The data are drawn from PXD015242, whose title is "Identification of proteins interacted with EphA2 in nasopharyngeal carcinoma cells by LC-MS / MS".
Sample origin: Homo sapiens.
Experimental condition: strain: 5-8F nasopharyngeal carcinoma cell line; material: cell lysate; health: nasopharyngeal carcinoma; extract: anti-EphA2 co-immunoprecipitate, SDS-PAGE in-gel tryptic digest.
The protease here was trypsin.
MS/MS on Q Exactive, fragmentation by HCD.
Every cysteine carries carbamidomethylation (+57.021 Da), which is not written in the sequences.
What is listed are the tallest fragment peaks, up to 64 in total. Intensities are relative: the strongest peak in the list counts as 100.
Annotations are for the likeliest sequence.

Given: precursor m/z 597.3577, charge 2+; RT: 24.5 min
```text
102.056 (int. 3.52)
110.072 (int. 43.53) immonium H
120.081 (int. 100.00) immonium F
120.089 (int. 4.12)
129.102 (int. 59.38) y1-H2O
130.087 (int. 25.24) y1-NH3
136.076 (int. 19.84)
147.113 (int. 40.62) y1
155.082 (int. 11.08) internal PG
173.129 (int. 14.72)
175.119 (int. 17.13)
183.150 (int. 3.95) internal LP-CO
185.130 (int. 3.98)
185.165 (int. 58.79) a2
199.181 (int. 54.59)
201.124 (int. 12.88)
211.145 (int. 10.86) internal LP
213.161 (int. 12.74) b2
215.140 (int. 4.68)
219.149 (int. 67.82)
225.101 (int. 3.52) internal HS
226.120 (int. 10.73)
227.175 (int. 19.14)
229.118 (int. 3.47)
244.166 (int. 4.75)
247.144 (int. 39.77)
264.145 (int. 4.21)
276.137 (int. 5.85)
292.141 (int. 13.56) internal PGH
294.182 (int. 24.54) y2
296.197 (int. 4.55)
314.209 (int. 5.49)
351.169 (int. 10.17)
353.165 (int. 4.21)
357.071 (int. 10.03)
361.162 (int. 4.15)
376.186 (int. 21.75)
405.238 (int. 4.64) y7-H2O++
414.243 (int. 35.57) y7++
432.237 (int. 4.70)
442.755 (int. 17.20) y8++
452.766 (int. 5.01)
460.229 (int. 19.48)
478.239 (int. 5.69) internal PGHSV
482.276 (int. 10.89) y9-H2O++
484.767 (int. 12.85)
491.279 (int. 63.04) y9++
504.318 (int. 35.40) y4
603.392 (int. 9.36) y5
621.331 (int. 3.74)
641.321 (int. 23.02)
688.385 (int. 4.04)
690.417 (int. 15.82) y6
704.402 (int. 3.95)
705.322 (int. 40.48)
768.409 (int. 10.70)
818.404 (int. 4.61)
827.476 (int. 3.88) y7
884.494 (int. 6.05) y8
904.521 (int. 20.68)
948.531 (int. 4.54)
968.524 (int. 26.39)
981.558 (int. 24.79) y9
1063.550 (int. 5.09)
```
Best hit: VLPGHSVPLFK (0.99)
Mods: none; Explained intensity: 54%; Backbone bonds with an ion: 8 of 10; Source protein: DNA topoisomerase 2-binding protein 1 (TOPBP1, Q92547); Residues: 1422-1432; Taxon: Homo sapiens; Neutral mass: 1192.701 Da; Order not fixed by the main ion series: V1-L2, P8-L9